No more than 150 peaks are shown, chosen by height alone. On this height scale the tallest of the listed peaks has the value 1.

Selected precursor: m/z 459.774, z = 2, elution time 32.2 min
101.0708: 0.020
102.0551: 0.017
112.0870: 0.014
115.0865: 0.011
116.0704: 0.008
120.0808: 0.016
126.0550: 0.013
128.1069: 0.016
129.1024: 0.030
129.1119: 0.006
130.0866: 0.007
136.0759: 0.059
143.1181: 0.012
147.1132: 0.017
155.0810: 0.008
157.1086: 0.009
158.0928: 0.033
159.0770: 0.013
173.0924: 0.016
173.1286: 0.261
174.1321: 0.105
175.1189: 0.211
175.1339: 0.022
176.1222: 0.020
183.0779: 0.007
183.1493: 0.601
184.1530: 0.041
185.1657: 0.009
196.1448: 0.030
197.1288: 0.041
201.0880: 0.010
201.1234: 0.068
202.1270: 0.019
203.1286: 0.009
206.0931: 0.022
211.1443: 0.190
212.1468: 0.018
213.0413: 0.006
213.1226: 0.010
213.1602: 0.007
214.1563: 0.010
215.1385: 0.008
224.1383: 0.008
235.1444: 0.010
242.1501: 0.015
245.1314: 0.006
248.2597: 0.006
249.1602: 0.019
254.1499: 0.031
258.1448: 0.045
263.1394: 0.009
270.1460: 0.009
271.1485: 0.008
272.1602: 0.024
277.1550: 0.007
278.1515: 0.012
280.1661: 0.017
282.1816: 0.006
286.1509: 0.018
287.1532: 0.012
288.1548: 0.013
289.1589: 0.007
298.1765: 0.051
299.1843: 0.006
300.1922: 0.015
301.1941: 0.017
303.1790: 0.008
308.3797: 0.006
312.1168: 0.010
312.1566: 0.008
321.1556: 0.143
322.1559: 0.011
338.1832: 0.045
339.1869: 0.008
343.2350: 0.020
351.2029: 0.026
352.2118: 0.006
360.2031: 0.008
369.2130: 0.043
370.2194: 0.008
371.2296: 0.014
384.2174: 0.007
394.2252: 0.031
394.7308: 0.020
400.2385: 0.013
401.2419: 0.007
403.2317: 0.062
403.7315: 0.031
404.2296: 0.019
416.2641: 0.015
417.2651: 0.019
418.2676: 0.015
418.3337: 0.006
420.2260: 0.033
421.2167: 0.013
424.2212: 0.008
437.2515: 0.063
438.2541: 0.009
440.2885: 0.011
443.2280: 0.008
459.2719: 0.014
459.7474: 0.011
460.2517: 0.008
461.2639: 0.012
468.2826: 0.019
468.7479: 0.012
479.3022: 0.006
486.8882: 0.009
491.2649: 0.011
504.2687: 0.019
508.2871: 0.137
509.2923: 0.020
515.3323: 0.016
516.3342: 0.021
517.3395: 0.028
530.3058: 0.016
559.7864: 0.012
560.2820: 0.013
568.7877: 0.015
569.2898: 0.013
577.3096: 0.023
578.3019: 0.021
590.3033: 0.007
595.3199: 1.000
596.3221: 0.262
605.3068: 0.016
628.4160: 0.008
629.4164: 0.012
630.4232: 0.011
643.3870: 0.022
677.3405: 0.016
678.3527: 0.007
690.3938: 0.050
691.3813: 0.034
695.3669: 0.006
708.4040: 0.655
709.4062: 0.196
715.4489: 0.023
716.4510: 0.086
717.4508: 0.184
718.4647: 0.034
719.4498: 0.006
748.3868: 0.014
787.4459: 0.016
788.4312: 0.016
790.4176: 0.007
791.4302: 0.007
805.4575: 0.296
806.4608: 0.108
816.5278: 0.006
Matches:
1) IPLSAVYR	secure
Modified residues: none; Elemental formula: C43H71N11O11; Monoisotopic mass: 917.5335 Da; Precursor neutral mass: 917.533 Da; Residues the ladder does not order: none
Peak assignments: 595.3199 y5; 708.4040 y6; 183.1493 a2; 805.4575 y7; 596.3221 y5 isotope; 173.1286 internal LS-CO; 175.1189 y1; 709.4062 y6 isotope; 211.1443 b2; 321.1556 y2-NH3; 508.2871 y4; 806.4608 y7 isotope; 201.1234 internal LS; 437.2515 y3; 403.2317 y7++; 136.0759 immonium Y; 298.1765 internal PLS; 690.3938 y6-H2O; 258.1448 internal SAV; 338.1832 y2; 369.2130 internal PLSA; 184.1530 a2 isotope; 691.3813 y6-NH3; 158.0928 y1-NH3; 420.2260 y3-NH3; 403.7315 y7++ isotope; 394.2252 y7-H2O++; 254.1499 internal LSA-H2O; 272.1602 internal LSA; 577.3096 y5-H2O; 176.1222 y1 isotope; 509.2923 y4 isotope; 394.7308 y7-H2O++ isotope; 202.1270 internal LS isotope; 404.2296 y7++ 2nd isotope; 468.2826 internal PLSAV; 212.1468 b2 isotope; 280.1661 internal PLS-H2O; 788.4312 y7-NH3; 787.4459 y7-H2O; 371.2296 internal LSAV; 112.0870 immonium R-NH3; 159.0770 internal SA; 491.2649 y4-NH3; 322.1559 y2-NH3 isotope; 235.1444 internal VY-CO; 438.2541 y3 isotope; 263.1394 internal VY; 157.1086 y1-H2O; 339.1869 y2 isotope; 370.2194 internal PLSA isotope; 129.1119 immonium R

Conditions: Fragmentation was carried out by HCD. The peptides are synthetic standards.